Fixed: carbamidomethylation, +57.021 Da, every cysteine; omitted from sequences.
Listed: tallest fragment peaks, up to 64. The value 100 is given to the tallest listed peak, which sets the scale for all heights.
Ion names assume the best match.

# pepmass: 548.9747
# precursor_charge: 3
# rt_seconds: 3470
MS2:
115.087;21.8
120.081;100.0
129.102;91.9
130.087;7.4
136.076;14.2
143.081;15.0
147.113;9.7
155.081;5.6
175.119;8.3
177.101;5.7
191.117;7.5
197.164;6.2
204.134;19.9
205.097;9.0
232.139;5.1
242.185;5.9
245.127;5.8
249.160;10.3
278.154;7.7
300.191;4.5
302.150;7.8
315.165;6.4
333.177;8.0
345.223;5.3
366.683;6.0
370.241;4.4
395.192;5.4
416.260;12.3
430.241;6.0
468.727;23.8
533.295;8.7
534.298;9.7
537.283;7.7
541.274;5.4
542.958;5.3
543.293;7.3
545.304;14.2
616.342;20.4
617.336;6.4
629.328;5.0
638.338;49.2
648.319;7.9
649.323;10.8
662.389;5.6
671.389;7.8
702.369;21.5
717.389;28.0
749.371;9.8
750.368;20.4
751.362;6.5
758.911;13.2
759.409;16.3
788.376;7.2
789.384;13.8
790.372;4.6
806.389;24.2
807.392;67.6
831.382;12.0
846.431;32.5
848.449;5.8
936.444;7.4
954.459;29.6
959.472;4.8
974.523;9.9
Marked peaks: 175.119 (y1), 232.139 (y2), 345.223 (y3), 416.260 (y4), 545.304 (y5), 616.342 (y6), 717.389 (y7), 846.431 (y8), 974.523 (y9), 638.338 (y12(2+)), 702.369 (y14(2+)), 758.911 (y15(2+)), 242.185 (b2), 370.241 (b4), 671.389 (b7), 629.328 (y12-H2O(2+)), 543.293 (precursor-NH3(3+)), 302.150 (internal PGF), 120.081 (immonium F), 759.409 (y15(2+) iso1)
Ranking:
  KLGAPGFKETAEALGR	0.99
Modifications: none; Theoretical neutral mass: 1643.8995 Da; Precursor error: +1.7 ppm; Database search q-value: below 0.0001; Protein match: Glycine--tRNA ligase beta subunit (glyS, A0ABM5LYU8); Protein positions: 561-576; Species: Bacillus atrophaeus; Measured neutral mass: 1643.902 Da; Order taken from the database: G3-A4, P5-F7
Further peaks fit a co-eluting peptide: AAFGTDSLEGK (2+, m/z 548.27): 143.081 (b2), 147.113 (y1), 204.134 (y2), 333.177 (y3), 533.295 (y5), 648.319 (y6), 749.371 (y7), 806.389 (y8)

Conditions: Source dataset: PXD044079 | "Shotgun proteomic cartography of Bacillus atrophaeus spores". The sample comes from Bacillus atrophaeus ATCC 9372. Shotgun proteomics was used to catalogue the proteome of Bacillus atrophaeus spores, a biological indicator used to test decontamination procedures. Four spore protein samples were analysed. Conditions of this sample: strain: ATCC 9372; material: spores; extract: SDS-PAGE single band, trypsin digest. Enzymatic digestion was performed using trypsin. Note that the instrument was Q Exactive HF.